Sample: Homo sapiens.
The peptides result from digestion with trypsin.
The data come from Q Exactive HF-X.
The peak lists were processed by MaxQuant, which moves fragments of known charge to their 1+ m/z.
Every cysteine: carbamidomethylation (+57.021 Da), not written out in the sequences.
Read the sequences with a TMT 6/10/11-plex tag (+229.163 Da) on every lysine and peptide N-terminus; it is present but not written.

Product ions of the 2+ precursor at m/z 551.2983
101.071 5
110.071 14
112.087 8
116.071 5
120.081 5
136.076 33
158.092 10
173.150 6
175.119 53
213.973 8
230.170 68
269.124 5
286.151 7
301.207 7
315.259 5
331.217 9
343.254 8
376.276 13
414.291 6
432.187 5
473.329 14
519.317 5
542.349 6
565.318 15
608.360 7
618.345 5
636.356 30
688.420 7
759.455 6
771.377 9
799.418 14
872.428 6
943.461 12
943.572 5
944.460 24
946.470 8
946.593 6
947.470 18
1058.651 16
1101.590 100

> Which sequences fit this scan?
TFSAYQR, probability 0.98

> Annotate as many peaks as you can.
Imm-Q 101.071
Imm-R-NH3 112.087
Imm-F 120.081
Imm-Y 136.076
y1-NH3 158.092
y1 175.119
cleaved tag 230.170
y2-NH3 286.151
b1 331.217
b3 565.318
a4 608.360
b4-H2O 618.345
b4 636.356
y6 771.377
b5 799.418
precursor 1101.590

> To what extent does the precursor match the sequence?
Theory gives m/z 551.2982; the error is then +0.3 ppm.

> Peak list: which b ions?
b1, b3, b4 and b5.

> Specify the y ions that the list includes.
y1 and y6.

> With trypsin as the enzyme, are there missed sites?
None.